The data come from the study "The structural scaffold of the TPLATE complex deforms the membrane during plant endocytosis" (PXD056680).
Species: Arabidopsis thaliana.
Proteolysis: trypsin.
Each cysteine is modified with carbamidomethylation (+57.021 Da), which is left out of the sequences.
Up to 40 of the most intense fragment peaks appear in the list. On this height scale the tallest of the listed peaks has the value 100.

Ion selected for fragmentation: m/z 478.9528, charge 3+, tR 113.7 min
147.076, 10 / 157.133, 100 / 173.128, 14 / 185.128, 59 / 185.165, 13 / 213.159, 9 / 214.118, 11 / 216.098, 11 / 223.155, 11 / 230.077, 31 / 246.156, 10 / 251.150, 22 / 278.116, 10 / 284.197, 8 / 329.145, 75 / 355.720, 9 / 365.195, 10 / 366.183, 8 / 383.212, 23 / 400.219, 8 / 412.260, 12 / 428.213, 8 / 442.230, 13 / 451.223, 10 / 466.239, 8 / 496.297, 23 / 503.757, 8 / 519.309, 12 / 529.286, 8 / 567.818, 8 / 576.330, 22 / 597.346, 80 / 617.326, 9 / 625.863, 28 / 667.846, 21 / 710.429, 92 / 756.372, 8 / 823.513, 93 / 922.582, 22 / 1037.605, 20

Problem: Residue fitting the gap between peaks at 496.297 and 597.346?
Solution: Measured gap 101.049 versus residue mass 101.048: a match to threonine (T).

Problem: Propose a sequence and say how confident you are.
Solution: ALVNDVLLTLHAR - 0.99

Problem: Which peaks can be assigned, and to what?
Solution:
ion	m/z
y2	246.156
y3	383.212
y4	496.297
y5	597.346
y6	710.429
y6++	355.720
y7	823.513
y7++	412.260
y8	922.582
y9	1037.605
y9++	519.309
y10++	576.330
y11++	625.863
b2	185.128
b3	284.197
y10-NH3++	567.818
a2	157.133
internal LV-CO	185.165
internal LV	213.159
internal VN	214.118
internal LH-CO	223.155
internal ND	230.077
internal LH	251.150
internal VND	329.145
internal VNDV	428.213
internal LVND	442.230

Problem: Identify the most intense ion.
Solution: m/z 157.133, ion a2, the first 2 residues (AL), charge 1+, minus CO.

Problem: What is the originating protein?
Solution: SH3 domain-containing protein (TASH3, F4IL68), residues 613 to 625; number of other genes with the same peptide: 5.

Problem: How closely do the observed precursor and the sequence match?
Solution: Calculated m/z: 478.9524; error: +0.8 ppm.

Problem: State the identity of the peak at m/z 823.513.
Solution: The ion y7 gives the peak at m/z 823.513; it corresponds to the last 7 residues (LLTLHAR), charge 1+.